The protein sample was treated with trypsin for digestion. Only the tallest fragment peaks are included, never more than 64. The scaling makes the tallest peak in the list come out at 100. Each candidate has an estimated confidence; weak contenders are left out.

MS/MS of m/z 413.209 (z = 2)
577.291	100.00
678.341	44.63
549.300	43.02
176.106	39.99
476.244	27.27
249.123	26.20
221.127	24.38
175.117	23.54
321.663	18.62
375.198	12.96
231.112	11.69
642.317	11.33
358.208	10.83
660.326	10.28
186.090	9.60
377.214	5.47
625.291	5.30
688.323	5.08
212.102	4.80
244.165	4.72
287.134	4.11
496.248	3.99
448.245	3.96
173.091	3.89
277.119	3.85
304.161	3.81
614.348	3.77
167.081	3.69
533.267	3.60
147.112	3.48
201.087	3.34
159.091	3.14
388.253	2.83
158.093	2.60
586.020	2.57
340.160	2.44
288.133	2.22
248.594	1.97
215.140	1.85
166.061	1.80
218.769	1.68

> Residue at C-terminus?
Arginine (R)

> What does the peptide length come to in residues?
Its length is 7 residues.

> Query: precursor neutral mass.
Mass (neutral) 824.403 Da, computed as (m/z − 1.00728) × 2.

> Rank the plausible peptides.
FETATTR - firm, 98%

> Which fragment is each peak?
mz,ion
158.093,y1-NH3
175.117,y1
249.123,a2
277.119,b2
377.214,y3
448.245,y4
549.300,y5
660.326,y6-H2O
678.341,y6

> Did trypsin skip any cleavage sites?
Count: 0.

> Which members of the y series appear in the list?
y1, y3, y4, y5 and y6.

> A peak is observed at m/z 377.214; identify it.
m/z 377.214 is identified as y3, representing the last 3 residues (TTR), charge 1+.